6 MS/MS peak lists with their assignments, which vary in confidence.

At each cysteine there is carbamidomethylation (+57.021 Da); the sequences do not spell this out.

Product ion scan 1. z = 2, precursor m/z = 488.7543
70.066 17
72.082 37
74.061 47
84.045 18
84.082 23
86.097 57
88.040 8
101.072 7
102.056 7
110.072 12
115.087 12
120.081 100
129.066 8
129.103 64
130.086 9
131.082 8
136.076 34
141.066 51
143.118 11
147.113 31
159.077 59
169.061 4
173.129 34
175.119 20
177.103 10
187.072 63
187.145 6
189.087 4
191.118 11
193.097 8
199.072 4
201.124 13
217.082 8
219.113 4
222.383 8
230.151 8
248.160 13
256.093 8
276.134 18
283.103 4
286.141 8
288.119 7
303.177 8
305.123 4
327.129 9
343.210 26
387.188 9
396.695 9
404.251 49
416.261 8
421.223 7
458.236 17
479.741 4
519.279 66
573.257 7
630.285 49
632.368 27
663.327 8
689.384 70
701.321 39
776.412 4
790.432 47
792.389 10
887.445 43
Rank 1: ADTGIDVGTK - very likely, 90%
Explained intensity: 56% | Order taken from the database: A1-D2, V7-G8
Assignments:
y1: 147.113
y2: 248.160
y4: 404.251
y5: 519.279
y6: 632.368
y7: 689.384
y8: 790.432
b2: 187.072
b3: 288.119
b6: 573.257
y1-H2O: 129.103
y1-NH3: 130.086
y2-H2O: 230.151
y9-H2O: 887.445
b2-H2O: 169.061
b4-H2O: 327.129
a2: 159.077
int(DT-CO): 189.087
int(DT-H2O): 199.072
int(DT): 217.082
int(GID): 286.141
int(DTGI): 387.188
immonium V: 72.082
immonium T: 74.061
immonium K-NH3: 84.082
immonium L/I: 86.097
immonium D: 88.040

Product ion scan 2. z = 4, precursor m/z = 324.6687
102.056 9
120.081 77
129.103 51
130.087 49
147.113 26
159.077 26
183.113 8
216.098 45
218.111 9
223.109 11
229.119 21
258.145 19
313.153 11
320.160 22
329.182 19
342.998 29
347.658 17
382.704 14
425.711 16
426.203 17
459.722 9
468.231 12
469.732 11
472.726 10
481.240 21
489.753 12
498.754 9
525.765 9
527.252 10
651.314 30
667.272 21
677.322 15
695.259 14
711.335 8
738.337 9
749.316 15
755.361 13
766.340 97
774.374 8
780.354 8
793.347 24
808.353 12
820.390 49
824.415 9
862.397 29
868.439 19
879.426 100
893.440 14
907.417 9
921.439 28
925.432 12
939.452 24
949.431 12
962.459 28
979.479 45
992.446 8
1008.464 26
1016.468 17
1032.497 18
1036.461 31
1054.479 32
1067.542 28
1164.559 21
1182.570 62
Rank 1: unassigned

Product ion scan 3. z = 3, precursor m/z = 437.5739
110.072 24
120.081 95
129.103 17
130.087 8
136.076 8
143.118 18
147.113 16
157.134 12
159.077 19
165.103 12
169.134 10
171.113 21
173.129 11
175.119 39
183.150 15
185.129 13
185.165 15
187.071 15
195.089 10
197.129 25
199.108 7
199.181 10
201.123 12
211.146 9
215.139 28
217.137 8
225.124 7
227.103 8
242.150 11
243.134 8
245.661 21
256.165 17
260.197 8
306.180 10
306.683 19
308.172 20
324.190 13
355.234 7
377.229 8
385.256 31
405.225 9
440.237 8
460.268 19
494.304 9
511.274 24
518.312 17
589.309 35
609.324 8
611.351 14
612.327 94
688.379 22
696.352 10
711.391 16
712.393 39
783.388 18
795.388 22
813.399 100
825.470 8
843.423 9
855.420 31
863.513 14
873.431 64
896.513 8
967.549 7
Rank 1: LGHPLPSN(+0.98)SFIK - very likely, 95%
Explained intensity: 22% | From protein: Phosphomannomutase (SMACR_00611, A0A8S8ZKK7) | Order taken from the database: L1-G2, N8-F10
Assignments:
y1: 147.113
y2: 260.197
y5: 609.324
y6: 696.352
b2: 171.113
b3: 308.172
b4: 405.225
b5: 518.312
y1-H2O: 129.103
y1-NH3: 130.087
a2: 143.118
a4: 377.229
immonium H: 110.072
immonium F: 120.081

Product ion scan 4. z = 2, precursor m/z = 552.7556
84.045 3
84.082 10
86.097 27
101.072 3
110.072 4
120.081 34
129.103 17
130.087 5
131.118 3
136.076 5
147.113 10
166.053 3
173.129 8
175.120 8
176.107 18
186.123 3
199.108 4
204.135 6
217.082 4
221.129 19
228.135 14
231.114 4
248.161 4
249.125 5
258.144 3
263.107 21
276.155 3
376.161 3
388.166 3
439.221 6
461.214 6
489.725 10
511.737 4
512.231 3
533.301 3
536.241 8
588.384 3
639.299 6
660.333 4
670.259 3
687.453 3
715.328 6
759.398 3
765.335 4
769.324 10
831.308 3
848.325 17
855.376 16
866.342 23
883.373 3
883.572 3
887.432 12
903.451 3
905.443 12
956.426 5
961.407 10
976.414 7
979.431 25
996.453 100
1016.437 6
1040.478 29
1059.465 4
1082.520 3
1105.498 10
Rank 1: FTSEAEYEK as its M+1 isotope - very likely, 95%
Explained intensity: 26% | From protein: Pyrimidine-specific carbamoyl phosphate synthase-aspartate carbamoyl transferase (SMACR_00930, A0A8S8ZWV7) | Order taken from the database: S3-E4
Assignments:
y1: 147.113
y2: 276.155
y3: 439.221
y5: 639.299
y7: 855.376
y8: 956.426
b2: 249.125
b5: 536.241
y1-H2O: 129.103
y1-NH3: 130.087
y2-H2O: 258.144
y6-NH3++: 376.161
b2-H2O: 231.114
a2: 221.129
immonium E-H2O: 84.045
immonium K-NH3: 84.082
immonium F: 120.081
immonium Y: 136.076

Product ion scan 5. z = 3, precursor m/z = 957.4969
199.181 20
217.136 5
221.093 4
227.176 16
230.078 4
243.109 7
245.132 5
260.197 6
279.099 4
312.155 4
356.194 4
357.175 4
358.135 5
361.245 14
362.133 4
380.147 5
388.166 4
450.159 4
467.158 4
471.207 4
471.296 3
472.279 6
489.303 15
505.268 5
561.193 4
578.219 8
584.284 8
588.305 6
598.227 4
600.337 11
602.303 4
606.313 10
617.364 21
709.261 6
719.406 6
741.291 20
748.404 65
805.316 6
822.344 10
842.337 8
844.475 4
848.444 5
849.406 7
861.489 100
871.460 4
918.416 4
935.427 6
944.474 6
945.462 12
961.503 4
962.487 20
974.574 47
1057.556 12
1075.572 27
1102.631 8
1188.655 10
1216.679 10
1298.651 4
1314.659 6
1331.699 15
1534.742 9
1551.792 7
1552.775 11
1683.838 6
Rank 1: LLYDTLQ(+0.98)NILMGYDNQIIMQQTLK - likely, 70% or LLYDTLQN(+0.98)ILMGYDNQIIMQQTLK - long shot, 25%
From protein: Biotin carboxylase (SMACR_09567, A0A8S8ZG96)
Assignments under the best match:
y2: 260.197
y3: 361.245
y4: 489.303
y5: 617.364
y6: 748.404
y7: 861.489
y8: 974.574
y9: 1102.631
y10: 1216.679
y11: 1331.699
y13: 1551.792
b2: 227.176
b4: 505.268
b5: 606.313
b6: 719.406
b7: 848.444
b8: 962.487
b9: 1075.572
b10: 1188.655
y4-H2O: 471.296
y4-NH3: 472.279
y5-NH3: 600.337
b5-H2O: 588.305
b8-H2O: 944.474
b8-NH3: 945.462
b9-H2O: 1057.556
a2: 199.181
int(LM-CO): 217.136
int(GY): 221.093
int(DN): 230.078
int(NQ): 243.109
int(LM): 245.132
int(YD): 279.099
int(NQI): 356.194
int(LQ(+0.98)N): 357.175
int(DNQ): 358.135
int(YDT-H2O): 362.133
int(YDT): 380.147
int(MQQ): 388.166
int(MGYD): 467.158

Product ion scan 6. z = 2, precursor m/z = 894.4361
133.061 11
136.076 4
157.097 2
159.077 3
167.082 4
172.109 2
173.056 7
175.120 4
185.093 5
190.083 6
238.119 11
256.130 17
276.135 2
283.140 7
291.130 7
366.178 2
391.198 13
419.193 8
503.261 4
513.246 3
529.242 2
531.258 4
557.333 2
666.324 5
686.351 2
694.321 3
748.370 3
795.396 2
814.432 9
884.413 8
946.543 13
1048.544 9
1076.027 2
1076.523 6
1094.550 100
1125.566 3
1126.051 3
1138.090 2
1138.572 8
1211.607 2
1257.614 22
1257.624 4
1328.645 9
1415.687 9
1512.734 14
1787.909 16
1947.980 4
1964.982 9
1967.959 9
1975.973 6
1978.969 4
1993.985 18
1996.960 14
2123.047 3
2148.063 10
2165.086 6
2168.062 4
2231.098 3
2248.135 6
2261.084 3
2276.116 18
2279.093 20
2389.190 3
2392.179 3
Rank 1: AGFPSAYPIS(+27.99)TQTYTR - long shot, 15% or AGFPSAYPIST(+27.99)QTYTR - long shot, 10% or AGFPSAYPISTQT(+27.99)YTR - long shot, 10% or AGFPSAYPISTQTYT(+27.99)R - long shot, 10% or anything else - toss-up, 55%
Assignments under the best match:
y1: 175.120
y7: 884.413
y9: 1094.550
y10: 1257.614
y11: 1328.645
y12: 1415.687
y13: 1512.734
b3: 276.135
b6: 531.258
b7: 694.321
b6-H2O: 513.246
a6: 503.261
a7: 666.324
int(PSA-H2O): 238.119
int(PSA): 256.130
int(PSAY): 419.193
immonium Y: 136.076

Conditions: Organism: Sordaria macrospora. Proteolysis was carried out with trypsin. MS/MS acquired on Q Exactive HF. Charge deconvolution was applied to those fragments whose charge was readable.